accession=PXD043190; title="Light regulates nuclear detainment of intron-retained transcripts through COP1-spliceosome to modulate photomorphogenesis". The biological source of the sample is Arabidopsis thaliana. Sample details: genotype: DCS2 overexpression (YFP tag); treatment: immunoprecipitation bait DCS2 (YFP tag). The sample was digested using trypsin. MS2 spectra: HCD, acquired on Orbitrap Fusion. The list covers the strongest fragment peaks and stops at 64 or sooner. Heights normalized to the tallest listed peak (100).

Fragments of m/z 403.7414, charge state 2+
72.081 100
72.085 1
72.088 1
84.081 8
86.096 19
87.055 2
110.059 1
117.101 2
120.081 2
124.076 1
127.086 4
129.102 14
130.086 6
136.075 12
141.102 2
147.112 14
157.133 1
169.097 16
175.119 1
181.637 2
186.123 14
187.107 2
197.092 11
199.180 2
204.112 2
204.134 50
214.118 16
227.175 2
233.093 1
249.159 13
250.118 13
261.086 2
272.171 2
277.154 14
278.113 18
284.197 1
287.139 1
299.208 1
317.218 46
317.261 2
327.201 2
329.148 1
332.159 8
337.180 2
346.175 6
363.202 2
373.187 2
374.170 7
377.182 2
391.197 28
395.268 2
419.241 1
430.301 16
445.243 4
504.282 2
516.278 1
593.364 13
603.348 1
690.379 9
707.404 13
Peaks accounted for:
  72.081 immonium V
  204.134 y2
  317.218 y3
  391.197 int. NYL
  86.096 immonium L/I
  278.113 int. NY
  430.301 y4
  214.118 b2
  129.102 y1-H2O
  186.123 a2
  277.154 int. YL
  147.112 y1
  593.364 y5
  249.159 int. YL-CO
  250.118 int. NY-CO
  707.404 y6
  136.075 immonium Y
  197.092 b2-NH3
  690.379 y6-NH3
  84.081 immonium K-NH3
  130.086 y1-NH3
  187.107 y2-NH3
  199.180 int. LL-CO
  377.182 b3
  87.055 immonium N
  504.282 int. NYLL
  227.175 int. LL
  299.208 y3-H2O
  603.348 b5
  284.197 int. LLG
Possible identities:
- VNYLLGK (confidence 0.99)
Modified residues: none; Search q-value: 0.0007; Observed mass: 805.468 Da; Peptide ends: one end was not made by the enzyme; Residues the ladder does not order: none